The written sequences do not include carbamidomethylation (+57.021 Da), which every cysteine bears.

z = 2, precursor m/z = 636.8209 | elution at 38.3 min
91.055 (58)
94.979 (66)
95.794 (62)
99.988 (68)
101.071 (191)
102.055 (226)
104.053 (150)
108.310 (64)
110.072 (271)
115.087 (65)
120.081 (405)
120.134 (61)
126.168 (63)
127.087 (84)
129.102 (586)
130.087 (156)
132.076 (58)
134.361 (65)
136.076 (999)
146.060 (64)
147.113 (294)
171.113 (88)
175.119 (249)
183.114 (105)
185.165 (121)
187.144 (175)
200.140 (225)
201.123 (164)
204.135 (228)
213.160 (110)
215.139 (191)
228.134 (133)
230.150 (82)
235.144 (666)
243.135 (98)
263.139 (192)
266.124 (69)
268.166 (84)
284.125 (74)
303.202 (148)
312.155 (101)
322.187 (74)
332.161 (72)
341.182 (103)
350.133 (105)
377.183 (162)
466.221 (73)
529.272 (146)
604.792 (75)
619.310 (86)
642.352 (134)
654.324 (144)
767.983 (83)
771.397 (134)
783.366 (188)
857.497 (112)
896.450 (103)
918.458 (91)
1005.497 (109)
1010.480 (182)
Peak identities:
  147.11 y1 +K
  204.14 y2 +G
  303.20 y3 +V
  654.32 y6 +GYM
  783.37 y7 +E
  896.45 y8 +I
  1010.48 y9 +N
  263.14 b2 +YV
  377.18 b3 +N
  619.31 b5 +IE
  129.10 y1-H2O
  130.09 y1-NH3
  235.14 a2
  350.13 int(EGY)
  102.06 immonium E
  104.05 immonium M
  136.08 immonium Y
Plausible peptides:
#1 YVNIEGYMVGK (firm)
Mods: none | Intensity explained: 48% | Bond coverage: 7 of 10 | Observed mass: 1271.627 Da | Order not shown by the fragments: Y1-V2, G6-M8

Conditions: The study's record names Anaerostipes caccae and Pseudoramibacter alactolyticus. Recorded for this sample: material: cells; time: mid-exponential phase. Proteolysis was carried out with trypsin. How were the spectra acquired? On Q Exactive, using HCD.